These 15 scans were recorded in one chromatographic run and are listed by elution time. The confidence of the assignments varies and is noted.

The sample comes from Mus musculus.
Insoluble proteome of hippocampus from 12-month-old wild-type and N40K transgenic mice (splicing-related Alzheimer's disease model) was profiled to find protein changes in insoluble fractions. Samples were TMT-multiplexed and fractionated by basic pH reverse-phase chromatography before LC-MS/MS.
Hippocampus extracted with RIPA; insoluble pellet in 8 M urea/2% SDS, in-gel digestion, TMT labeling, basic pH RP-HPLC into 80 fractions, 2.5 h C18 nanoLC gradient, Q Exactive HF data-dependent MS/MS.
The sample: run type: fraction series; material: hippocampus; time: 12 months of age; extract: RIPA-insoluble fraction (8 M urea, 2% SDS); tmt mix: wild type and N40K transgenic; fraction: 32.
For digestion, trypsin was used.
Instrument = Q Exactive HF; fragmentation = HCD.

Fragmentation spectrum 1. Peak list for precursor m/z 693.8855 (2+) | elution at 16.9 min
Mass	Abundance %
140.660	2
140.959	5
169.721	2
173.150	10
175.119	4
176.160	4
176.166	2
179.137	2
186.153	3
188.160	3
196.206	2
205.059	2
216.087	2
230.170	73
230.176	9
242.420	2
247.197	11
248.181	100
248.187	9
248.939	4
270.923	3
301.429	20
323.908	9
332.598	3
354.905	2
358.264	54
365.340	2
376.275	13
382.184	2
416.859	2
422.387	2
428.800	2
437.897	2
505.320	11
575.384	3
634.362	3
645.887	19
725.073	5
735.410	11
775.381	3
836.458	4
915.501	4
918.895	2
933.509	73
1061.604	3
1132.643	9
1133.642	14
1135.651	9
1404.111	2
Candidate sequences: no confident match

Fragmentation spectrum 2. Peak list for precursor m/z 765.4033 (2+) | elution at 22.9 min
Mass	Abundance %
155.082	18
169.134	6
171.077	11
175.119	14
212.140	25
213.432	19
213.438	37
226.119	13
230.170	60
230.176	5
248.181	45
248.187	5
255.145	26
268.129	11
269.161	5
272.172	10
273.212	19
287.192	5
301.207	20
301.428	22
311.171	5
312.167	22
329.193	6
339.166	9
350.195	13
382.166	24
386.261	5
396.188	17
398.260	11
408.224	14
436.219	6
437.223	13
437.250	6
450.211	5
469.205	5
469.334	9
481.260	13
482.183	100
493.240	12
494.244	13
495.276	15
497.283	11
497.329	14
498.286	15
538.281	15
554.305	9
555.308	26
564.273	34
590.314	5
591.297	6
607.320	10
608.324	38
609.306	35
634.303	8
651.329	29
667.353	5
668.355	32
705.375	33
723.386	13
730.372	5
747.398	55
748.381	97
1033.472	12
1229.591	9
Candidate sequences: unknown

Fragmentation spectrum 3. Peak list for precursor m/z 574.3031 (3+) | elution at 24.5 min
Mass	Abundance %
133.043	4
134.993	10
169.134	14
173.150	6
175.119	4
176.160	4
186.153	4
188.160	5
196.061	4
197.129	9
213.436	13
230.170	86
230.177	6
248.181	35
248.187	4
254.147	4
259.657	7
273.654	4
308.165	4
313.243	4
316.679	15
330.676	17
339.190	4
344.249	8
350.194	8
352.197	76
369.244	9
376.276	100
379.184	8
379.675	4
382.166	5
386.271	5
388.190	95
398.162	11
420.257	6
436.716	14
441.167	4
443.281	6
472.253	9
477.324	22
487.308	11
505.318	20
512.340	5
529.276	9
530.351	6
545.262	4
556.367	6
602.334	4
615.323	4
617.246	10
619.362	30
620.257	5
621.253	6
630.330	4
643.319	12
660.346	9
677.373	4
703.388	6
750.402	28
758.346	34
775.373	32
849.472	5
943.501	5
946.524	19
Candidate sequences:
1) [TMT6plex]-RC[Carbamidomethyl]NDPVMNEK[TMT6plex] (prob. 0.99)
Calculated monoisotopic mass: 1719.8802 Da; Species: Mus musculus
Fragment ions: {"y1": 376.28, "y2": 505.32, "y3": 619.36, "y4": 750.40, "y5": 849.47, "y6": 946.52, "b1": 386.27, "b2(2+)": 273.65, "b3": 660.35, "b3(2+)": 330.68, "b4": 775.37, "b4(2+)": 388.19, "b5(2+)": 436.72, "y2-H2O": 487.31, "y3-NH3": 602.33, "b2-NH3": 529.28, "b3-NH3": 643.32, "b4-NH3": 758.35, "b4-H2O(2+)": 379.18, "b4-NH3(2+)": 379.68, "internal PV-CO": 169.13, "internal PV": 197.13, "immonium C(cam)": 133.04, "intact tag": 230.17}

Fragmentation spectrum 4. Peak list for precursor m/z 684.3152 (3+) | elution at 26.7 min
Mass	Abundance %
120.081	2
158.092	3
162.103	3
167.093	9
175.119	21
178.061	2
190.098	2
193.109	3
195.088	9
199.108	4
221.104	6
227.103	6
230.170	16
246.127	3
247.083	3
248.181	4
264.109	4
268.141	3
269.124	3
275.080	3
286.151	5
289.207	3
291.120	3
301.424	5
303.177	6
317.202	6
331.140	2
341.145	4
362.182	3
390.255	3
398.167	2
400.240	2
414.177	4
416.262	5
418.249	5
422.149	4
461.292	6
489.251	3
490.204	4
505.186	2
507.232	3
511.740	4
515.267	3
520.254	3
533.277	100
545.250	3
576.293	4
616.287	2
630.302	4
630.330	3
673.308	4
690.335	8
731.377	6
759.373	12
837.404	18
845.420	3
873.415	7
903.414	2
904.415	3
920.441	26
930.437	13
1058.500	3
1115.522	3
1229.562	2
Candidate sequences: unassigned

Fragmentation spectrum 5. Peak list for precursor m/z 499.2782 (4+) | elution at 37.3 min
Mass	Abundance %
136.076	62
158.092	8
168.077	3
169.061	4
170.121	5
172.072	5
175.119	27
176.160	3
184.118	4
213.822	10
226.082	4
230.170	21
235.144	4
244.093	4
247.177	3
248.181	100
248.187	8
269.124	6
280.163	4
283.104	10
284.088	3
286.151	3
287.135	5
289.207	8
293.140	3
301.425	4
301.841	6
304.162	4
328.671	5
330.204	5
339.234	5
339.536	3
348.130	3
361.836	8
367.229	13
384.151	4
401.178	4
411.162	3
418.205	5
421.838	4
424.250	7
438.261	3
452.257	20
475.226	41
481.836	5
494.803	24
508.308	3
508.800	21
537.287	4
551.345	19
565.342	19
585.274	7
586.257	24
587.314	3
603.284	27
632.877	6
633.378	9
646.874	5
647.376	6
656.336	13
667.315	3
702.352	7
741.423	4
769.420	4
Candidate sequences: no confident match

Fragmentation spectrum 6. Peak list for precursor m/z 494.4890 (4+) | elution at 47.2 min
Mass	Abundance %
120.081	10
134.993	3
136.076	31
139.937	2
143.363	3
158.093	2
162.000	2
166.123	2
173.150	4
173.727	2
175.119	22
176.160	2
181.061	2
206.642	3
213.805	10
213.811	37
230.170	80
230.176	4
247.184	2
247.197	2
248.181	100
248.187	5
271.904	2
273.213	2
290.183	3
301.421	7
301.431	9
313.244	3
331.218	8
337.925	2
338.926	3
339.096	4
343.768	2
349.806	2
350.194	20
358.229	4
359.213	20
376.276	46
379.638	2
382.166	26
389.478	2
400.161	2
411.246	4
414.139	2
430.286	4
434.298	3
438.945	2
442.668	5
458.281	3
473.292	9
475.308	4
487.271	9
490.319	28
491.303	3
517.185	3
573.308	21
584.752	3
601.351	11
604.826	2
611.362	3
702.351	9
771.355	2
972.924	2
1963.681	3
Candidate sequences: unassigned

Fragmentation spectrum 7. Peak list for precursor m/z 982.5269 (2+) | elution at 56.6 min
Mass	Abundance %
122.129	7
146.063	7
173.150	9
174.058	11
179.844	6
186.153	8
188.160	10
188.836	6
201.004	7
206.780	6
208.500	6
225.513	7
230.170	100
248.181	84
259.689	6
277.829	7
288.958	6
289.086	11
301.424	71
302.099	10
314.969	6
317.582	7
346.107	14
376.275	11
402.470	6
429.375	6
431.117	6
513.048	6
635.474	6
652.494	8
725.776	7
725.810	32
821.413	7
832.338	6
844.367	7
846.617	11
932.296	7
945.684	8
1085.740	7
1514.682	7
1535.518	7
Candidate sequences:
1) [Acetyl]-MDGEDDSNLVIK[TMT6plex]K[TMT6plex] (prob. 0.85)
Calculated monoisotopic mass: 1963.0338 Da; Species: Mus musculus
Fragment ions: {"y1": 376.28, "y3": 846.62, "y4": 945.68, "b1": 174.06, "b2": 289.09, "b3": 346.11, "a1": 146.06, "intact tag": 230.17}

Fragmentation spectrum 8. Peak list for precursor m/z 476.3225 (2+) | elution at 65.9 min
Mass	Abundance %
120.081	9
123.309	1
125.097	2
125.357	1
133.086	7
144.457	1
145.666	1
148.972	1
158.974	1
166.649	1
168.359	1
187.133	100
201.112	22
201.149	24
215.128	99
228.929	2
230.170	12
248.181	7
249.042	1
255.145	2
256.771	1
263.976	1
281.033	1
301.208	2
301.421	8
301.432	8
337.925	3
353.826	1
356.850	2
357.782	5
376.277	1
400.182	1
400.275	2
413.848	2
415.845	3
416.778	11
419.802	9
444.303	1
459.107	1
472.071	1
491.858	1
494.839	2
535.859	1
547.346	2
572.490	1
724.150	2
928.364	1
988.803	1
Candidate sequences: unidentified

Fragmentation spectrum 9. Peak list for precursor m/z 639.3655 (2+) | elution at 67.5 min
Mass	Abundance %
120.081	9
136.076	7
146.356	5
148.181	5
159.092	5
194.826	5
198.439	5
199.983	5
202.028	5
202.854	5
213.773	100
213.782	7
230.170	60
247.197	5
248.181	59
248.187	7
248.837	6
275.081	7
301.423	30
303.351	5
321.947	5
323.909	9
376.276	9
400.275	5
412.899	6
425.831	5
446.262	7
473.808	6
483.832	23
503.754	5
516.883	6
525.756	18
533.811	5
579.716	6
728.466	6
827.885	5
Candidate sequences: no peptide assigned

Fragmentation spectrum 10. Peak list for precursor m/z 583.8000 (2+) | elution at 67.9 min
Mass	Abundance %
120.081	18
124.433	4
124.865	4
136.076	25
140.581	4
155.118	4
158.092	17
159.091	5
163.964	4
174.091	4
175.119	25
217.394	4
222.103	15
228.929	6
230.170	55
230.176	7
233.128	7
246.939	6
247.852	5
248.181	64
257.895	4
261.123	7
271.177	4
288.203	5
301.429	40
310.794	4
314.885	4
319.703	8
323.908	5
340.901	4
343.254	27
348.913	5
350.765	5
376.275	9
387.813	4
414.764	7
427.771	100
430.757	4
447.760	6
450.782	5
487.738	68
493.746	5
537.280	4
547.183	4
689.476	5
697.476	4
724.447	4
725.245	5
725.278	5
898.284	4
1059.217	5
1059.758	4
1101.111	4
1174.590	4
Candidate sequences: no peptide assigned

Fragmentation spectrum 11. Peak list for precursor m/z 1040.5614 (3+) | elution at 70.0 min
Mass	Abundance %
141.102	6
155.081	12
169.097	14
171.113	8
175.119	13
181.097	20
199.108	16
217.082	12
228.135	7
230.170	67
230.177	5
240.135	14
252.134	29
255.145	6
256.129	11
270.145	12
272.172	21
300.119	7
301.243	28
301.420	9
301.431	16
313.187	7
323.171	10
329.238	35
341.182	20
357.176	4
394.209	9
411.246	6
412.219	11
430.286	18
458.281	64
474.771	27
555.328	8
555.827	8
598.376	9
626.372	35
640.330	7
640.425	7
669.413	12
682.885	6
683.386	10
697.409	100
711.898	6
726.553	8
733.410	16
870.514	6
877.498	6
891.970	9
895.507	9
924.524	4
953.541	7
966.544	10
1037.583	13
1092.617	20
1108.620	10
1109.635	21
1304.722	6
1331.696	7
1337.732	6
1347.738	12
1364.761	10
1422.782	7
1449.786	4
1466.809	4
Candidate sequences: not identified

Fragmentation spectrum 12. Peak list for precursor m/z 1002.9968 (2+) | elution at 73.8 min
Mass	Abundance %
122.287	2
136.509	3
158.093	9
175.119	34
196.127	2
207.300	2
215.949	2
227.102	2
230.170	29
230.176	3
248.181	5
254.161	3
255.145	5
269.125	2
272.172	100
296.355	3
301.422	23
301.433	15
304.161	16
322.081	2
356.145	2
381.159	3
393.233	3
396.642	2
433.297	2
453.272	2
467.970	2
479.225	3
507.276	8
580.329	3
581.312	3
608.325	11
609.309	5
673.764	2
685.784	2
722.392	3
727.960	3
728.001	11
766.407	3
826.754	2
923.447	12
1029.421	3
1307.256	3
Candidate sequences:
1) [TMT6plex]-YNTWEPEENILDPR (prob. 0.80)
Fragment ions: {"y1": 175.12, "y2": 272.17, "b1": 393.23, "b2": 507.28, "b3": 608.33, "b5": 923.45, "y1-NH3": 158.09, "y2-H2O": 254.16, "y2-NH3": 255.15, "a3": 580.33, "internal EP": 227.10, "internal EPE": 356.15, "intact tag": 230.17}

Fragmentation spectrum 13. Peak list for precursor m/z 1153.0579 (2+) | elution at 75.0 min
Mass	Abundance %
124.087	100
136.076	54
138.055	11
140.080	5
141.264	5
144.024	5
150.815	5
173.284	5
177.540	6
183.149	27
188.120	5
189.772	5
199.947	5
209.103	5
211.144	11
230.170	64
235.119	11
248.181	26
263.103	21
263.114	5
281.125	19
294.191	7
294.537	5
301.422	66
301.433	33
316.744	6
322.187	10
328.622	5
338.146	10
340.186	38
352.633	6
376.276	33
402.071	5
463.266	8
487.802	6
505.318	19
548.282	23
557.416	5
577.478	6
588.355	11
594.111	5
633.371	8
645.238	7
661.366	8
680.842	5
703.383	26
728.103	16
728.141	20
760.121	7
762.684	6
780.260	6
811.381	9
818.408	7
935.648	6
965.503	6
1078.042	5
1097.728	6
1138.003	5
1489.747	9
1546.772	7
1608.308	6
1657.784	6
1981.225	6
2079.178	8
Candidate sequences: unassigned

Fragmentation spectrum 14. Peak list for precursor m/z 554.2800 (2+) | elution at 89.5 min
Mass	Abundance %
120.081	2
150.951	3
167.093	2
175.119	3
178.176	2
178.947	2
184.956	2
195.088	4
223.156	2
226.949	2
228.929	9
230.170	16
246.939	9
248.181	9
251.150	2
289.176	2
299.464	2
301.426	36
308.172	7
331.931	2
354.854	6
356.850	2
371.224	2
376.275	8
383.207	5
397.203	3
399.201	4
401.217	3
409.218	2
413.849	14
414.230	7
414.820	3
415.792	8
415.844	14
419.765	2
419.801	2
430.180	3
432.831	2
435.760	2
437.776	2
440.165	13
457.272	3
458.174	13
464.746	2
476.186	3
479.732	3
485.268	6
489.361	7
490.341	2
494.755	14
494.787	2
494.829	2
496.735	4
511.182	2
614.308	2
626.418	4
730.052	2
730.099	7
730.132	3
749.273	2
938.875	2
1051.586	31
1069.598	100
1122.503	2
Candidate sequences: unassigned

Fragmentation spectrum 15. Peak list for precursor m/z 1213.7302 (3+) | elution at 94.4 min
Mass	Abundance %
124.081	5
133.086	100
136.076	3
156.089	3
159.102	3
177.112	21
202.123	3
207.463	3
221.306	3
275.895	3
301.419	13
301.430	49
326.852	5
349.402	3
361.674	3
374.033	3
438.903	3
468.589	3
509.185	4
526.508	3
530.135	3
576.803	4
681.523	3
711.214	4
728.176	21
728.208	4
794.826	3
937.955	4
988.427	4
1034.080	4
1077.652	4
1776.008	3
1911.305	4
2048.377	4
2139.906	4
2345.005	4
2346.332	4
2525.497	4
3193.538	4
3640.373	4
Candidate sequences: no peptide assigned